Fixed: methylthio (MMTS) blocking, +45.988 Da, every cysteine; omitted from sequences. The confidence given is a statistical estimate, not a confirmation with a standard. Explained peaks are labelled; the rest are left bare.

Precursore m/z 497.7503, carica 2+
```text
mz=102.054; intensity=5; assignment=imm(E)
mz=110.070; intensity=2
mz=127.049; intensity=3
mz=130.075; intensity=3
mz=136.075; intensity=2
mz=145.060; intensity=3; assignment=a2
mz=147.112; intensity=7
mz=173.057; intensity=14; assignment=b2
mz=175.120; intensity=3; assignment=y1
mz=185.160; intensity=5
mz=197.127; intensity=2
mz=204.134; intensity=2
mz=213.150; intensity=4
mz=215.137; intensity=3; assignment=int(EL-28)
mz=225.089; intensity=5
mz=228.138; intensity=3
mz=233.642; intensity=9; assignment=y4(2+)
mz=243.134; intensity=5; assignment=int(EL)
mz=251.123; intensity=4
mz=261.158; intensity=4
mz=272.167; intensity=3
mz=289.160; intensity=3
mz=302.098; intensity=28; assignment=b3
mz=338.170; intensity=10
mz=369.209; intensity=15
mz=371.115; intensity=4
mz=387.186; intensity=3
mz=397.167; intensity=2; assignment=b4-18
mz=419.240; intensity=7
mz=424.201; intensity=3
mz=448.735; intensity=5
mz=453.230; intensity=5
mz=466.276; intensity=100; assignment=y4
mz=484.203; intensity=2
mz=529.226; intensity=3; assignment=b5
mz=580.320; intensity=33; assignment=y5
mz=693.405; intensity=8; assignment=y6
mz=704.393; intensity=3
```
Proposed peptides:
- GDELNPPPR (prob. 99%)
Chemical formula: C42H67N13O15
Theoretical neutral mass: 993.4880 Da
Precursor error: -1.9 ppm
Share of listed intensity explained: 66%
Backbone bonds with an ion: 5 of 8
Precursor neutral mass: 993.486 Da
Residues whose order the peaks leave open: G1-D2

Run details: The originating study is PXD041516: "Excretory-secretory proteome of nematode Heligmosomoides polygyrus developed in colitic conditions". Sample from Heligmosomoides polygyrus bakeri. Recorded for this sample: material: excretory-secretory products; time: L4 stage (6 days post infection). Digestion: trypsin. Measurements were performed with LTQ Orbitrap Elite as the instrument.